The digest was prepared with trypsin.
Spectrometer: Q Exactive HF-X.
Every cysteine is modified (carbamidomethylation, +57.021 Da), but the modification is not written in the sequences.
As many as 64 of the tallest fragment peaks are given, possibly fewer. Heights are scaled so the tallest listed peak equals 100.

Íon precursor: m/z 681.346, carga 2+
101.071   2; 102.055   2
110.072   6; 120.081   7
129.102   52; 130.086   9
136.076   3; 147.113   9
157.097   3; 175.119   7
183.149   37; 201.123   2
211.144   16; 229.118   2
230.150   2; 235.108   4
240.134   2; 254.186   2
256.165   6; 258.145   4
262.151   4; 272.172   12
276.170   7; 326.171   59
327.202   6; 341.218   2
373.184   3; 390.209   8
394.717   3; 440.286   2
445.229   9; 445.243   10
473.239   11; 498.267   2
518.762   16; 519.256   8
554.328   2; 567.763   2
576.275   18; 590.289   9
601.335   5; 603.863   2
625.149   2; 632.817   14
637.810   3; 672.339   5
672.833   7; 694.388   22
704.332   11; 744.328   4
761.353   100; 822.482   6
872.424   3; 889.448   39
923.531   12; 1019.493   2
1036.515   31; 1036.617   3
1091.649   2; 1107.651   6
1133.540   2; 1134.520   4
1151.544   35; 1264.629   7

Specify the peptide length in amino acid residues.
12 residues long.

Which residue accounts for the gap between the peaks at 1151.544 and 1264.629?
The match is leucine or isoleucine (L/I): gap 113.085, residue mass 113.084.

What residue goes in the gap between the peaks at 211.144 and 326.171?
Subtraction gives 115.027, which matches the residue mass of aspartate (D) (115.027).

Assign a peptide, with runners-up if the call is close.
PLDFKGNAEQSR
Confidence in the match: 99%

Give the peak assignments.
175.12: y1, 262.15: y2, 390.21: y3, 519.26: y4, 590.29: y5, 704.33: y6, 761.35: y7, 889.45: y8, 445.23: y8²⁺, 1036.52: y9, 518.76: y9²⁺, 1151.54: y10, 576.28: y10²⁺, 1264.63: y11, 632.82: y11²⁺, 211.14: b2, 326.17: b3, 473.24: b4, 601.34: b5, 373.18: y3-NH3, 744.33: y7-NH3, 872.42: y8-NH3, 1019.49: y9-NH3, 1133.54: y10-H2O, 1134.52: y10-NH3, 567.76: y10-NH3²⁺, 183.15: a2, 445.24: a4, 672.34: parent-H2O²⁺, 672.83: parent-NH3²⁺, 201.12: LD-CO internal, 229.12: LD internal, 276.17: FK internal, 101.07: immonium Q, 102.06: immonium E, 120.08: immonium F

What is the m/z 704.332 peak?
The ion y6 accounts for m/z 704.332: the last 6 residues (NAEQSR), charge 1+.

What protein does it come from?
Antithrombin-III (SERPINC1, P41361, Bos taurus), residues 205 to 216.

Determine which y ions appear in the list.
y1, y2, y3, y4, y5, y6, y7, y8, y9, y10 and y11.